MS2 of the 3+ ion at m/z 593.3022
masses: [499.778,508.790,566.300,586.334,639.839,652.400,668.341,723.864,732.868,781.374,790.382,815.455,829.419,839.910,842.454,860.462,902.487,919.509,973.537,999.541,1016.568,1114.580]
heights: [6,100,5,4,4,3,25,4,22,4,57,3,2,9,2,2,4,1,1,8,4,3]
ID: VVDEGFDPSYGARPLR - very strong, 99%
Elemental formula: C79H120N22O25 | Monoisotopic mass: 1776.8795 Da | Matched intensity: 96% | Observed mass: 1776.885 Da | Order taken from the database: S9-R16
Ion assignments:
  508.790 y9(2+)
  790.382 y14(2+)
  668.341 y12(2+)
  732.868 y13(2+)
  839.910 y15(2+)
  999.541 y9-NH3
  499.778 y9-H2O(2+)
  566.300 y10(2+)
  723.864 y13-H2O(2+)
  639.839 y11(2+)
  1016.568 y9
  902.487 y8-NH3
  781.374 y14-H2O(2+)
  1114.580 y10-NH3
  815.455 y7-NH3
  652.400 y6-NH3
  919.509 y8

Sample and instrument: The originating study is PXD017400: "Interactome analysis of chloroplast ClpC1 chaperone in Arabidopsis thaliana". Organism: Arabidopsis thaliana. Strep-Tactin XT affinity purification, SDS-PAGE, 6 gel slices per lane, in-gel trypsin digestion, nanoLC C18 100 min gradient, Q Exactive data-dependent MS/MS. The sample: material: rosette leaf, StrepTactin affinity eluate. For digestion, trypsin was used. Instrument: Q Exactive.